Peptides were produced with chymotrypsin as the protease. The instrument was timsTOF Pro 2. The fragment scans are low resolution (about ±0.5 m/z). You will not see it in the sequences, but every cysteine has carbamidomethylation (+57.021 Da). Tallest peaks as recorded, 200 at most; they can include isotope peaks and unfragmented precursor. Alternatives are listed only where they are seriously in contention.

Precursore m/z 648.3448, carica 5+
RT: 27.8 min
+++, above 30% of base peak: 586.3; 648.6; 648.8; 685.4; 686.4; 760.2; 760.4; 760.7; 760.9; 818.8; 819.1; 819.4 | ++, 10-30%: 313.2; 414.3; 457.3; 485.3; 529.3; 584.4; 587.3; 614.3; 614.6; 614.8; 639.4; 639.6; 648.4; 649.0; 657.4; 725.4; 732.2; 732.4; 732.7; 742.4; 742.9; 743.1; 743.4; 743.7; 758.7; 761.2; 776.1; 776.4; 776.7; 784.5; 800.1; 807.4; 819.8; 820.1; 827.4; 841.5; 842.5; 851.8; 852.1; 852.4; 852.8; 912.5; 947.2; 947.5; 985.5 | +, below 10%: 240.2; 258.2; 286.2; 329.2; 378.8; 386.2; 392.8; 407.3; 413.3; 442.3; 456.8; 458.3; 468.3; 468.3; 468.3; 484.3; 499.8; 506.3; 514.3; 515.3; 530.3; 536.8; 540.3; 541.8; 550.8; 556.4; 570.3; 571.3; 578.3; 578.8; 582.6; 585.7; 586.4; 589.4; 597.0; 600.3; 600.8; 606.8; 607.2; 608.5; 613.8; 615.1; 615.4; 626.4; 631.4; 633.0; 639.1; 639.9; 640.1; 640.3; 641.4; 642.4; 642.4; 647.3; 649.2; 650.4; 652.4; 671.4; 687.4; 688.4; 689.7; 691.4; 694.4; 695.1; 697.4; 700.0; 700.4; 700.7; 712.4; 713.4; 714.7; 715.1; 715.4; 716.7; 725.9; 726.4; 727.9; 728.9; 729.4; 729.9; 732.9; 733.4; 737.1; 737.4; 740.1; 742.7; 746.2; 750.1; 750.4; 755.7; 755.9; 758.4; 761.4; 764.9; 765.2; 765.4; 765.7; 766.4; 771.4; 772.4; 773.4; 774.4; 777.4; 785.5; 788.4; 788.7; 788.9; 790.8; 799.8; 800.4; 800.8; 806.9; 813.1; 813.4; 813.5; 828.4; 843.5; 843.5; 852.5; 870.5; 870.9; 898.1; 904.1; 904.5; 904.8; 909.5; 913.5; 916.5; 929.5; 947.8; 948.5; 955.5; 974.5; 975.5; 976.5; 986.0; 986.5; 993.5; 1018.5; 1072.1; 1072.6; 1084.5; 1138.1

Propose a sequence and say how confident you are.
SIAKEGVVGAVEKTKQGVTEAAEKTKEGVMY (0.99)

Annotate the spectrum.
y2: 313.2
b5: 529.3
b6: 586.3
b7: 685.4
b7+i: 686.4
b8: 784.5
b8+i: 785.5
y15^2: 806.9
y23^3: 819.1
y7: 827.4
y7+i: 828.4
b9: 841.5
b9+i: 842.5
b10: 912.5
b10+i: 913.5
y8: 955.5
y18^2: 985.5
y9: 1084.5

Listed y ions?
y2, y7, y8, y9, y15, y18 and y23.

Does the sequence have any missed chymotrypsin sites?
None present.

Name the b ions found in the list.
b5, b6, b7, b8, b9 and b10.